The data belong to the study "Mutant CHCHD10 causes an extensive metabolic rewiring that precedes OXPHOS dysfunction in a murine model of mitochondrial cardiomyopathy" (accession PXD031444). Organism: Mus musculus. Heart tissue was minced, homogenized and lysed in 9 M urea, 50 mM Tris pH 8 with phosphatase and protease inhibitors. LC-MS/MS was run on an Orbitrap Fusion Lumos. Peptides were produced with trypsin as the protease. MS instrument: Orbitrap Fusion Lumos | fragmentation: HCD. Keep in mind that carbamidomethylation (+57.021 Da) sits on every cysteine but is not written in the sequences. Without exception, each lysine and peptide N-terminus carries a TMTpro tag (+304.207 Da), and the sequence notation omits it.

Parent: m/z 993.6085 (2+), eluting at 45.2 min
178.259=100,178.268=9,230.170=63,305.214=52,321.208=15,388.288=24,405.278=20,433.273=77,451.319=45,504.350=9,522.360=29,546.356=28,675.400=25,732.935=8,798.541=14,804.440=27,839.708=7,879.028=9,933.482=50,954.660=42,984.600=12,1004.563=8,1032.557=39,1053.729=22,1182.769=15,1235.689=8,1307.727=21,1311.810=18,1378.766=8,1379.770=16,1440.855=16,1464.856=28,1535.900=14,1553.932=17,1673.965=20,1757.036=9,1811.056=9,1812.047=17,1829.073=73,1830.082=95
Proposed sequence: QLEEEVKAK (very high, 99%)
Calculated monoisotopic mass: 1985.1979 Da | Error: +2.3 ppm | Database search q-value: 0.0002 | Observed mass: 1985.202 Da
Fragment ions: 305.21 = tag ion; 405.28 = a1; 433.27 = b1; 451.32 = y1; 504.35 = y2-H2O; 522.36 = y2; 546.36 = b2; 675.40 = b3; 732.94 = b7^2+; 804.44 = b4; 933.48 = b5; 954.66 = y3; 984.60 = precursor-H2O^2+; 1004.56 = a6; 1032.56 = b6; 1053.73 = y4; 1182.77 = y5; 1311.81 = y6; 1440.86 = y7; 1464.86 = b7; 1535.90 = b8; 1553.93 = y8